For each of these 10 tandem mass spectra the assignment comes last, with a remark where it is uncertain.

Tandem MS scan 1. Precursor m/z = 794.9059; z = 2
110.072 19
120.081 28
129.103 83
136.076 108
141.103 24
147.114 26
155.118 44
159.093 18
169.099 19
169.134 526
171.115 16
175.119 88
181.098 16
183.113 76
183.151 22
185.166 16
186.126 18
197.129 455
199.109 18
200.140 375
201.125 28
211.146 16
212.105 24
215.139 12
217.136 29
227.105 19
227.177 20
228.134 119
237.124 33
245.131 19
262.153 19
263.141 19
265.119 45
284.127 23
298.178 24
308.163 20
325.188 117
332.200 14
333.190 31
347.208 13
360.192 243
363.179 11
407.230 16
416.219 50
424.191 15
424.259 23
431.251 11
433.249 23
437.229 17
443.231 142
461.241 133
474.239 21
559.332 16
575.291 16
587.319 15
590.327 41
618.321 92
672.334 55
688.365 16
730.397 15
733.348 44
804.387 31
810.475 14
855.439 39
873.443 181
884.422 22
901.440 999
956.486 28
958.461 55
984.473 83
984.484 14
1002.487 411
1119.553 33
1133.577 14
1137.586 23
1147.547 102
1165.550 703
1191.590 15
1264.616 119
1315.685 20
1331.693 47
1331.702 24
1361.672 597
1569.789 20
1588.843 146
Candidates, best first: {"NLPVYTPADS[Formyl]AVASR": 0.85, "anything else": 0.15}
Modifications: formylation on S10
Theoretical neutral mass: 1587.7893 Da
Mass error: +5.0 ppm
Share of listed intensity explained: 78%
Bond coverage: 11 of 14
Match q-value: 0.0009
Peak annotations:
Y immonium: 136.076
internal-PA-CO: 141.103
internal-PA: 169.099
internal-PV-CO: 169.134
internal-AV: 171.115
y1: 175.119
internal-TP-H2O: 181.098
internal-LP-CO: 183.151
internal-PV: 197.129
internal-TP: 199.109
a2: 200.140
internal-LP: 211.146
b2: 228.134
internal-YT-CO: 237.124
y2: 262.153
internal-VY: 263.141
internal-YT: 265.119
internal-PAD: 284.127
b3-NH3: 308.163
b3: 325.188
y3: 333.190
internal-PVY: 360.192
b4-NH3: 407.230
b4: 424.259
internal-PVYT: 461.241
b5: 587.319
y6: 618.321
y13-H2O²⁺: 672.334
b6: 688.365
y7: 733.348
y8: 804.387
y9: 901.440
y10-H2O: 984.473
y10: 1002.487
y11-H2O: 1147.547
y11: 1165.550
y12: 1264.616
y13: 1361.672

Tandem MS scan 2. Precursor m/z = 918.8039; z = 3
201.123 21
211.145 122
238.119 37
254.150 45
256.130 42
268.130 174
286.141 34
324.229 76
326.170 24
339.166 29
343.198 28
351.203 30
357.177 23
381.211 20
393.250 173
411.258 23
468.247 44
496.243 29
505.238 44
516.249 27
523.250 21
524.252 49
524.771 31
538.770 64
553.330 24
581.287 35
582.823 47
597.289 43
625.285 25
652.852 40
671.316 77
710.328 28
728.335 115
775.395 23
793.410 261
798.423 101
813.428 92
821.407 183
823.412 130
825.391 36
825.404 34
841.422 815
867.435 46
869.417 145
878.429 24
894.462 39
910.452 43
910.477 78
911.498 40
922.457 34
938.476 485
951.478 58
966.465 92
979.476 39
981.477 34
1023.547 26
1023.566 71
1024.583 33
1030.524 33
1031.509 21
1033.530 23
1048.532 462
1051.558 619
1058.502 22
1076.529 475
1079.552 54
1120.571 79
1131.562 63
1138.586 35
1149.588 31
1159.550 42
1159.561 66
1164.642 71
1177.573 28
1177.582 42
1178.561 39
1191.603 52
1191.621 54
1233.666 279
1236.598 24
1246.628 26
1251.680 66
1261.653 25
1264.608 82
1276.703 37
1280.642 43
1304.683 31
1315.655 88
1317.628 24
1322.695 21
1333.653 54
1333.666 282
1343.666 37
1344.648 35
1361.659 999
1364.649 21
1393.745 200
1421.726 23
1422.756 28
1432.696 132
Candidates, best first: {"LGHSEFGLPILSAAPST[Formyl]PGTPVESSFK": 0.55, "LGHSEFGLPILSAAPS[Formyl]TPGTPVESSFK": 0.30, "anything else": 0.15}
Positional isomers that this scan does not fully resolve.
Peak annotations under the best match:
internal-LS: 201.123
internal-LP: 211.145
internal-APS-H2O: 238.119
internal-APS: 256.130
internal-LPI: 324.229
internal-PVE: 326.170
internal-LSAA: 343.198
y3: 381.211
internal-PILS: 411.258
y4: 468.247
b5: 524.252
y10²⁺: 524.771
b11²⁺: 582.823
y5: 597.289
b13-H2O²⁺: 652.852
b6: 671.316
b7-H2O: 710.328
b7: 728.335
y7-H2O: 775.395
y7: 793.410
a8: 813.428
b8-H2O: 823.412
b8: 841.422
y8: 894.462
a9: 910.477
b9: 938.476
y9: 951.478
a10: 1023.566
y10-H2O: 1030.524
y10-NH3: 1031.509
y10: 1048.532
b10: 1051.558
y11-H2O: 1159.561
b11: 1164.642
y11: 1177.573
b12-H2O: 1233.666
b12: 1251.680
y12: 1264.608
y13: 1361.659
b14: 1393.745
y14: 1432.696

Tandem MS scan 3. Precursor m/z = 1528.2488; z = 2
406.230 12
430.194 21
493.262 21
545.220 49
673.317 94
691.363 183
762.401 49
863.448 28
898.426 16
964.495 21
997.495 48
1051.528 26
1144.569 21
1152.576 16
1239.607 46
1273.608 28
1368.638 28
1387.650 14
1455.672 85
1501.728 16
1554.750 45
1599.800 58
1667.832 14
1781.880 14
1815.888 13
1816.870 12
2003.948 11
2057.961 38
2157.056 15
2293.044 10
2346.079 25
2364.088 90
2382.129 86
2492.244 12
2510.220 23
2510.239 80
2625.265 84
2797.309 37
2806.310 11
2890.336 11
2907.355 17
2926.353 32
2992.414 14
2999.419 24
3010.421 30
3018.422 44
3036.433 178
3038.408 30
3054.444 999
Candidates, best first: {"KEGDDKPQVFENIVSESTSTTAPTSSATK at M+1": 0.99}
Modifications: none
Theoretical neutral mass: 3053.4677 Da
Share of listed intensity explained: 43%
Bond coverage: 22 of 28
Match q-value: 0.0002
Peak annotations:
y4: 406.230
b4: 430.194
y5: 493.262
b5: 545.220
b6: 673.317
y7: 691.363
y8: 762.401
y9: 863.448
b8: 898.426
y10: 964.495
b9: 997.495
y11: 1051.528
b10: 1144.569
y12: 1152.576
y13: 1239.607
b11: 1273.608
y14: 1368.638
b12: 1387.650
y15: 1455.672
y16: 1554.750
b14: 1599.800
y17: 1667.832
y18: 1781.880
b16: 1815.888
b18: 2003.948
y21: 2157.056
y24-H2O: 2492.244
y24: 2510.239
y25: 2625.265
y27: 2797.309
b28-H2O: 2890.336
y28: 2926.353

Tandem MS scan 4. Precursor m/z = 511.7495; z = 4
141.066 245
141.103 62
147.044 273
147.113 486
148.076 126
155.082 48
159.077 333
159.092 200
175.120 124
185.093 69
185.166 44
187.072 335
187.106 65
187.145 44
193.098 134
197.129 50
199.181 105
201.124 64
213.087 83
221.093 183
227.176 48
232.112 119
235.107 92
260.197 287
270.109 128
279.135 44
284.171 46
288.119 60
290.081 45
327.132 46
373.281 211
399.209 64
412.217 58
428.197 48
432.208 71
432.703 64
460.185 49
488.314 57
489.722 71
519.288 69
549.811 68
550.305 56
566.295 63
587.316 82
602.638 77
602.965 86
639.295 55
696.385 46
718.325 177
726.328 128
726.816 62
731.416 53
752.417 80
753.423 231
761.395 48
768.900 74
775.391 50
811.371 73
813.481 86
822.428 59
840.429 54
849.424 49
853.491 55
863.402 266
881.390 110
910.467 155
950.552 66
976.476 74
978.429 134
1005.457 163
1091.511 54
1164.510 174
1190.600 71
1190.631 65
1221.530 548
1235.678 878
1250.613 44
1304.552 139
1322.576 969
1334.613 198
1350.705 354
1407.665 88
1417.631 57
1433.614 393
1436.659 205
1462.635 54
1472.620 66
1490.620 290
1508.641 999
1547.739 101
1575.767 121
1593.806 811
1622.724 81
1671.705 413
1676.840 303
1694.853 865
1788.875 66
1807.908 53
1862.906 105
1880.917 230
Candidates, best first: {"YGETGWDHREPS[Formyl]LDIIK": 0.85, "anything else": 0.15}
Modifications: formylation on S12
Theoretical neutral mass: 2042.9698 Da
Mass error: -0.4 ppm
Share of listed intensity explained: 37%
Bond coverage: 13 of 16
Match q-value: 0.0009
Peak annotations:
y1: 147.113
W immonium: 159.092
y3²⁺: 187.145
a2: 193.098
b2: 221.093
y2: 260.197
internal-GET-H2O: 270.109
internal-GET: 288.119
y3: 373.281
internal-TGWD: 460.185
y4: 488.314
y9²⁺: 549.811
y12²⁺: 768.900
y7: 813.481
y10: 1235.678
y11: 1350.705
y13: 1593.806
b14: 1671.705
y14-H2O: 1676.840
y14: 1694.853
y16-H2O: 1862.906
y16: 1880.917

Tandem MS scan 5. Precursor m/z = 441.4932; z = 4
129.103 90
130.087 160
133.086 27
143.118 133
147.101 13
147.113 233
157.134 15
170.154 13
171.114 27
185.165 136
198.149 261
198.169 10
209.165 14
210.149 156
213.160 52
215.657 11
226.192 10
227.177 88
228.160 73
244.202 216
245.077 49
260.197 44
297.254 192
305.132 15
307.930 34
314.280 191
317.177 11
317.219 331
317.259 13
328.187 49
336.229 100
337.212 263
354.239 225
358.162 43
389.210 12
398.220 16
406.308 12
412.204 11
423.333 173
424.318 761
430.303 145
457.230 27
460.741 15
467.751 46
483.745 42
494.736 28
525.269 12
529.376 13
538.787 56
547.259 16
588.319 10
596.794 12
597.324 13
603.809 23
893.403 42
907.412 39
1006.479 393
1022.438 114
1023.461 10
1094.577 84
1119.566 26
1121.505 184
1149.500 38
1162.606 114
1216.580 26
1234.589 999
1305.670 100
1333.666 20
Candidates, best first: {"LVDELVALDIDVLGIK + a calcium ion in place of two protons (+37.947 Da) (site open)": 0.90}
Peak annotations:
y1-H2O: 129.103
y1-NH3: 130.087
internal-VA-CO: 143.118
y1: 147.113
internal-VA: 171.114
a2: 185.165
b2: 213.160
y4²⁺: 215.657
internal-DE: 245.077
y2: 260.197
y3: 317.219
b3: 328.187
internal-DEL: 358.162
y4: 430.303
b4: 457.230
y5: 529.376
y10-H2O²⁺: 538.787
y11-H2O²⁺: 588.319
y11²⁺: 597.324
b9: 1006.479
y10: 1094.577
b10: 1119.566
b11-H2O: 1216.580
b11: 1234.589
a12: 1305.670
b12: 1333.666

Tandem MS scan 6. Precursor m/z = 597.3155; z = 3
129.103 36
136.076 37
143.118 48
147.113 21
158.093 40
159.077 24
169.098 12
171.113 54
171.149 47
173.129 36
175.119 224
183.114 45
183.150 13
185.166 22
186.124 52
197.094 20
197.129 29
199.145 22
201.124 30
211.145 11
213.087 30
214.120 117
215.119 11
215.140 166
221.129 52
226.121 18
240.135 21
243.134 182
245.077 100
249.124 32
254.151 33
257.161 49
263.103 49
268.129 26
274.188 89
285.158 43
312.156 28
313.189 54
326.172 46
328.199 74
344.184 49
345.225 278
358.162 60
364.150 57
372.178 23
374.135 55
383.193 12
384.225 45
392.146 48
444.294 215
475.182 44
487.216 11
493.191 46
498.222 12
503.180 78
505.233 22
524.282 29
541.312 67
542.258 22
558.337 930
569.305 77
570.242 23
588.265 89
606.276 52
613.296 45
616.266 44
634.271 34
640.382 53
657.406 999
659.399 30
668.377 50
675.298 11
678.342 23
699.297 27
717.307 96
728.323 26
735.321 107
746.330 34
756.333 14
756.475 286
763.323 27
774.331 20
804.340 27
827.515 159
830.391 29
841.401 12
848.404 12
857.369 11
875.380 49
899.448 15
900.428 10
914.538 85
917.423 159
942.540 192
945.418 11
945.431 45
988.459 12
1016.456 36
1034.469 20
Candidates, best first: {"LETFDELS[Formyl]AVVNVAVR": 0.90}
Modifications: formylation on S8
Theoretical neutral mass: 1788.9258 Da
Mass error: -0.6 ppm
Share of listed intensity explained: 77%
Bond coverage: 13 of 15
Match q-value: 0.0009
Peak annotations:
internal-AV-CO: 143.118
y1-NH3: 158.093
internal-AV: 171.113
internal-VV-CO: 171.149
y1: 175.119
internal-VN-CO: 186.124
internal-VV: 199.145
internal-VN: 214.120
a2: 215.140
internal-TF-CO: 221.129
b2: 243.134
internal-DE: 245.077
internal-TF: 249.124
y2-NH3: 257.161
internal-FD: 263.103
y2: 274.188
internal-NVA: 285.158
internal-VVN: 313.189
b3-H2O: 326.172
y3-NH3: 328.199
b3: 344.184
y3: 345.225
internal-DEL: 358.162
internal-TFD: 364.150
internal-FDE-H2O: 374.135
internal-AVVN: 384.225
internal-FDE: 392.146
y4: 444.294
internal-ETFD: 493.191
internal-FDEL: 505.233
y5-NH3: 541.312
y5: 558.337
b5-H2O: 588.265
b5: 606.276
y6-NH3: 640.382
y6: 657.406
b6-H2O: 717.307
b6: 735.321
y7: 756.475
y8: 827.515
b7-H2O: 830.391
b7: 848.404
y9: 942.540
b8-H2O: 945.418
b9-H2O: 1016.456
b9: 1034.469

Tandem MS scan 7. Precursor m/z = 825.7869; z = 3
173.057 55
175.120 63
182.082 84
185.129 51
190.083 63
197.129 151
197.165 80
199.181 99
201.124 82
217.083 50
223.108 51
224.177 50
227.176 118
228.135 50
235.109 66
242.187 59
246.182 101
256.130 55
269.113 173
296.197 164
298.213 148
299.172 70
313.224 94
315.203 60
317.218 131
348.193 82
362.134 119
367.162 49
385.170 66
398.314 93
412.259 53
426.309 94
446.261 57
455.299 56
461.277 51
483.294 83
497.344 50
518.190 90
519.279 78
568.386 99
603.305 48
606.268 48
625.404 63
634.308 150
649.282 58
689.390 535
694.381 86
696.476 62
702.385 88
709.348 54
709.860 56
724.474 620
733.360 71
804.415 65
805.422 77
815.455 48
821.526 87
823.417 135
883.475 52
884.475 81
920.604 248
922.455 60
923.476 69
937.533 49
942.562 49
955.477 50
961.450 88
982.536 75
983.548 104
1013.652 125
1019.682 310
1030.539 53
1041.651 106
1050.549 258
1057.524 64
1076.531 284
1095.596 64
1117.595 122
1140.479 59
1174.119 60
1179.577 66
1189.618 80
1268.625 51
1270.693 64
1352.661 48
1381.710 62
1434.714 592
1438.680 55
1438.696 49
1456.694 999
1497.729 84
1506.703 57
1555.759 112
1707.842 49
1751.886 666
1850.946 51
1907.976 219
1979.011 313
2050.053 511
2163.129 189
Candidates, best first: none found

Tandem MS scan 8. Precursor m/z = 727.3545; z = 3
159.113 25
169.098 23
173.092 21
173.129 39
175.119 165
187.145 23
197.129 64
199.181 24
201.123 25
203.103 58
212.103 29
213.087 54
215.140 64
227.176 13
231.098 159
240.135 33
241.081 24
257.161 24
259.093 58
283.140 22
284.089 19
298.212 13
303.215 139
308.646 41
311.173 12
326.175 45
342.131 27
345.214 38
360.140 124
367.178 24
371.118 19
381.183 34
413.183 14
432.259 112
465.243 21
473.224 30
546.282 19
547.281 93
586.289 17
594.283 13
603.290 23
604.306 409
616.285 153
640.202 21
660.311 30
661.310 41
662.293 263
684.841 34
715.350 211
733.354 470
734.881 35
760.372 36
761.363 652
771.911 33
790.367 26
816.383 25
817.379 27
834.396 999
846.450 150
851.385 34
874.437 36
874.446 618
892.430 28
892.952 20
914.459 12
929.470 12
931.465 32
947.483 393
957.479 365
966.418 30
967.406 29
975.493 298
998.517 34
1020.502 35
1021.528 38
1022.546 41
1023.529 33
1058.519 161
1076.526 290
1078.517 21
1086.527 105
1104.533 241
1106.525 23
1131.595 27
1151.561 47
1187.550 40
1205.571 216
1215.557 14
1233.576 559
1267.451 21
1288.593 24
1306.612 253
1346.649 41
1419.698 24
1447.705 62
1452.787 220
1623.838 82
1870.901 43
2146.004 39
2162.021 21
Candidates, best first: {"RFENS[Formyl]VITEEITEGDEKR": 0.80, "[Formyl]-RFENSVITEEITEGDEKR": 0.05, "anything else": 0.15}
Positional isomers that this scan does not fully resolve.
Peak annotations under the best match:
y1: 175.119
internal-IT-CO: 187.145
internal-IT-H2O: 197.129
internal-TE-CO: 203.103
internal-TE-H2O: 213.087
internal-IT: 215.140
internal-TE: 231.098
internal-EE-H2O: 241.081
internal-EE: 259.093
y2: 303.215
internal-TEE-H2O: 342.131
internal-TEE: 360.140
y6²⁺: 367.178
b6²⁺: 381.183
y3: 432.259
y8-H2O²⁺: 465.243
internal-ITEE: 473.224
y4: 547.281
y5-H2O: 586.289
y10-H2O²⁺: 594.283
y10²⁺: 603.290
y5: 604.306
b5: 662.293
y6-H2O: 715.350
y6: 733.354
b6: 761.363
y7-H2O: 816.383
b14²⁺: 817.379
y7: 834.396
a7: 846.450
y15²⁺: 874.437
b7: 874.446
y8-H2O: 929.470
y8: 947.483
b8-H2O: 957.479
b8: 975.493
y9-H2O: 1058.519
y9: 1076.526
b9-H2O: 1086.527
b9: 1104.533
y10-H2O: 1187.550
y10: 1205.571
b10-H2O: 1215.557
b10: 1233.576
y11-H2O: 1288.593
y11: 1306.612
b11: 1346.649
y12: 1419.698
b12: 1447.705

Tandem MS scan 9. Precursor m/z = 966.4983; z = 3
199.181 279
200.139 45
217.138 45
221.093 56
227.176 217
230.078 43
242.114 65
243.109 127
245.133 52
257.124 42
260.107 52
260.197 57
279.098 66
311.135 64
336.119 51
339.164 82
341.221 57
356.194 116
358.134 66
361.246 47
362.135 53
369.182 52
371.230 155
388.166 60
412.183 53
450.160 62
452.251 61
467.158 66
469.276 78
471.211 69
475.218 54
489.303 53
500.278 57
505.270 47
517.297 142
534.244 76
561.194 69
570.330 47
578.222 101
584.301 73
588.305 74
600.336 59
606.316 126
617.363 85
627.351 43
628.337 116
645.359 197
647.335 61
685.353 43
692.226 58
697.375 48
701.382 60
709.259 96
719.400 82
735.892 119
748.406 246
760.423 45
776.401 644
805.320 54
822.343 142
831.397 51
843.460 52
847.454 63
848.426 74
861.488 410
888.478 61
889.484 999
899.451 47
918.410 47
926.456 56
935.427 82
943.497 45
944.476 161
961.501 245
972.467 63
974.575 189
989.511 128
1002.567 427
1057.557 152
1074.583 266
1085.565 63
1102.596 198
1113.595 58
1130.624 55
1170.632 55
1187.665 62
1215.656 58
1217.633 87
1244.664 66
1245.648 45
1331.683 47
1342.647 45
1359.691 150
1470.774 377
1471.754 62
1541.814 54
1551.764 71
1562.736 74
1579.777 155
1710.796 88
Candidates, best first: {"LLYDTLQNILMGYDNQIIMQQT[Formyl]LK": 0.80, "anything else": 0.20}
Peak annotations:
a2: 199.181
internal-LM-CO: 217.138
internal-GY: 221.093
b2: 227.176
internal-DN: 230.078
internal-QN: 243.109
internal-LM: 245.133
internal-QQ: 257.124
internal-MQ: 260.107
y2: 260.197
internal-YD: 279.098
internal-GYD: 336.119
internal-NIL: 341.221
internal-LQN: 356.194
internal-DNQ: 358.134
y3-H2O: 371.230
internal-MQQ: 388.166
internal-GYDN: 450.160
internal-MGYD: 467.158
internal-LQNI: 469.276
y4-NH3: 500.278
b4: 505.270
y4: 517.297
b5-H2O: 588.305
b5: 606.316
y5-H2O: 627.351
y5-NH3: 628.337
y5: 645.359
b6-H2O: 701.382
b6: 719.400
y6: 776.401
b7: 847.454
y7: 889.484
b8-H2O: 943.497
b8-NH3: 944.476
b8: 961.501
y8: 1002.567
b9-NH3: 1057.557
b9: 1074.583
y9-NH3: 1113.595
y9: 1130.624
b10-NH3: 1170.632
b10: 1187.665
y10: 1244.664
y11-NH3: 1342.647
y11: 1359.691
y13-NH3: 1562.736
y13: 1579.777
y14: 1710.796

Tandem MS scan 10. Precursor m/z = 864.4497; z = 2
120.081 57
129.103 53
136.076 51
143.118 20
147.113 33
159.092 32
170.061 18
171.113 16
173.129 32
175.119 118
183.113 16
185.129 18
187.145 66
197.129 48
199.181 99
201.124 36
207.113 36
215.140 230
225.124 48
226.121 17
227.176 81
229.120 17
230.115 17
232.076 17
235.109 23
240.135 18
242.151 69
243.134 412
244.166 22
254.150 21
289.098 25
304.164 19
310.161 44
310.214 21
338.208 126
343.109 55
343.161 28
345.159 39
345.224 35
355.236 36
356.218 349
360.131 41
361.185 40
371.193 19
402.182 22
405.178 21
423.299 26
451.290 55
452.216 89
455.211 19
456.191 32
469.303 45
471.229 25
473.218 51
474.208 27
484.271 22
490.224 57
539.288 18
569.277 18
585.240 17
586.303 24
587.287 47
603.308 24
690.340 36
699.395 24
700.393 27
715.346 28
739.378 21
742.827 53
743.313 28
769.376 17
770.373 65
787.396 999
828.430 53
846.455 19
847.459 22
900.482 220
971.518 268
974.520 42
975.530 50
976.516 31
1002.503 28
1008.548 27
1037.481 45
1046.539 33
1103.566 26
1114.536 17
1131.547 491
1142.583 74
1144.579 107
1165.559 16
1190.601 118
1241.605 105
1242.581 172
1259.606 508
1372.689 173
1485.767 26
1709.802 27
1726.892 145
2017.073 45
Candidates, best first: {"EILIQC[Carbamidomethyl]ALPSLEE[Carbamidomethyl]R": 0.55, "EILIQC[Carbamidomethyl]ALPSLE[Carbamidomethyl]ER": 0.15, "anything else": 0.30}
Positional isomers that this scan does not fully resolve.
Peak annotations under the best match:
internal-SL-CO: 173.129
y1: 175.119
internal-SL-H2O: 183.113
internal-AL: 185.129
internal-IL-CO: 199.181
internal-SL: 201.124
a2: 215.140
b2-H2O: 225.124
internal-IL: 227.176
internal-C[Carbamidomethyl]A: 232.076
internal-IQ: 242.151
b2: 243.134
internal-QC[Carbamidomethyl]: 289.098
b3-H2O: 338.208
internal-C[Carbamidomethyl]AL: 345.159
internal-LIQ: 355.236
b3: 356.218
internal-QC[Carbamidomethyl]A: 360.131
y2: 361.185
internal-IQC[Carbamidomethyl]: 402.182
b4-H2O: 451.290
b4: 469.303
internal-IQC[Carbamidomethyl]A: 473.218
y3: 490.224
y4: 603.308
y5: 690.340
b6-H2O: 739.378
y6-NH3: 770.373
y6: 787.396
b7: 828.430
y7: 900.482
y8: 971.518
y9: 1131.547
y10-H2O: 1241.605
y10-NH3: 1242.581
y10: 1259.606
y11: 1372.689
y12: 1485.767

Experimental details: In terms of species, the sample is from Sordaria macrospora. Digestion of the proteins employed trypsin. Data acquired on Q Exactive HF. Where isotope peaks gave a fragment's charge, it was converted to its singly charged m/z.